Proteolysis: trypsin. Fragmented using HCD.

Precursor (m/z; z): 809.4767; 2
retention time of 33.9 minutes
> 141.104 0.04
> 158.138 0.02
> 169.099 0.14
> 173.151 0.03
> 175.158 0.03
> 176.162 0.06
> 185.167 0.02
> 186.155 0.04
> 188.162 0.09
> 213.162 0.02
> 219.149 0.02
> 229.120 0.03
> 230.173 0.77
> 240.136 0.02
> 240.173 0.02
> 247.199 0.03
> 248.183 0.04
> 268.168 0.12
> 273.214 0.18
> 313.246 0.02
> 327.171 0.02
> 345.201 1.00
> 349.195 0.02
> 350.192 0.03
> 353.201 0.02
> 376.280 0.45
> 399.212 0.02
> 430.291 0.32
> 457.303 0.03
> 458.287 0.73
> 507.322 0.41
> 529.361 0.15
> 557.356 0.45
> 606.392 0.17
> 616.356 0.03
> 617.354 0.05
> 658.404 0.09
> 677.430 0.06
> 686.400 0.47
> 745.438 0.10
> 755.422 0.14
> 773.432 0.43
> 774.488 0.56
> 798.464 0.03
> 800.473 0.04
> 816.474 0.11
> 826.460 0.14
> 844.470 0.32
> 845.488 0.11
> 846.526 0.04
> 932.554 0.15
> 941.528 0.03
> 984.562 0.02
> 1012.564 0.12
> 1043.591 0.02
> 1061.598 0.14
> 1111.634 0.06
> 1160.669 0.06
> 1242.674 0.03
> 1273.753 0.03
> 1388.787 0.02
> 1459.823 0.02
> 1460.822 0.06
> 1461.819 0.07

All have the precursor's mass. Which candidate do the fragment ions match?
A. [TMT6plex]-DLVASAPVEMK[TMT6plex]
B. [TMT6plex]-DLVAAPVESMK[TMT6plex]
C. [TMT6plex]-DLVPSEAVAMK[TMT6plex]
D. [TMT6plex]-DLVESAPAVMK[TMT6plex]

D, which is [TMT6plex]-DLVESAPAVMK[TMT6plex].

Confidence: near certain, 99%
Marked peaks: [(141.104, "internal-AP-CO"), (169.099, "internal-AP"), (185.167, "internal-LV-CO"), (213.162, "internal-LV"), (229.120, "internal-VE"), (230.173, "whole tag"), (240.136, "internal-APA"), (268.168, "internal-PAV"), (327.171, "internal-SAPA"), (345.201, "b1"), (376.280, "y1"), (399.212, "internal-PAVM"), (430.291, "a2"), (458.287, "b2"), (507.322, "y2"), (529.361, "a3"), (557.356, "b3"), (606.392, "y3"), (658.404, "a4"), (677.430, "y4"), (686.400, "b4"), (745.438, "a5"), (755.422, "b5-H2O"), (773.432, "b5"), (774.488, "y5"), (800.473, "prec-H2O 2+"), (816.474, "a6"), (826.460, "b6-H2O"), (844.470, "b6"), (932.554, "y7"), (941.528, "b7"), (984.562, "a8"), (1012.564, "b8"), (1043.591, "y8-H2O"), (1061.598, "y8"), (1111.634, "b9"), (1160.669, "y9"), (1242.674, "b10"), (1273.753, "y10")]